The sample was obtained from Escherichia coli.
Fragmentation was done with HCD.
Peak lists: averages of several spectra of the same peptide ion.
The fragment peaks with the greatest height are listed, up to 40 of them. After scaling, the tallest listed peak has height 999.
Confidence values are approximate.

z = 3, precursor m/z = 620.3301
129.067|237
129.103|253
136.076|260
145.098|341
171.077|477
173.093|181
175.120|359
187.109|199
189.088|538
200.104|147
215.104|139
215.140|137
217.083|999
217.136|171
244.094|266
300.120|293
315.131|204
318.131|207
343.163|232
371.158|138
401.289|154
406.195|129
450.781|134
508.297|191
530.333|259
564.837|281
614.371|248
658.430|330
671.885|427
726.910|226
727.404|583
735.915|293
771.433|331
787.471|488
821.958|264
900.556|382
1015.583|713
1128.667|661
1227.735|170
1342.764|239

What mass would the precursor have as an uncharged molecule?
Take the m/z, subtract 1.00728, multiply what remains by 3, and you get 1857.968 Da.

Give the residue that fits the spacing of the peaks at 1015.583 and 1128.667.
It works out to 113.084, which fits leucine or isoleucine (L/I) (residue mass 113.084).

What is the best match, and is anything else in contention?
TDTAQDVLDIEKEILR (confidence 99%)

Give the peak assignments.
175.12	y1
401.29	y3
530.33	y4
658.43	y5
787.47	y6
900.56	y7
450.78	y7^2+
1015.58	y8
508.30	y8^2+
1128.67	y9
564.84	y9^2+
1227.74	y10
614.37	y10^2+
1342.76	y11
671.89	y11^2+
735.92	y12^2+
771.43	y13^2+
821.96	y14^2+
217.08	b2
318.13	b3
726.91	y12-H2O^2+
727.40	y12-NH3^2+
300.12	b3-H2O
371.16	b4-H2O
189.09	a2
145.10	internal-TA-CO
173.09	internal-TA
187.11	internal-DV-CO
200.10	internal-AQ
215.10	internal-DV
244.09	internal-QD
315.13	internal-AQD
343.16	internal-QDV

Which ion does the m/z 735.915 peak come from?
The signal at m/z 735.915 corresponds to y12^2+, namely the last 12 residues (QDVLDIEKEILR), charge 2+.

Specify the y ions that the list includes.
y1, y3, y4, y5, y6, y7, y8, y9, y10, y11, y12, y13 and y14.

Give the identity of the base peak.
That peak, m/z 217.083, is b2: the first 2 residues (TD), charge 1+.

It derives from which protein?
Citrate lyase subunit beta (citE, P0A9I1), residues 105 to 120.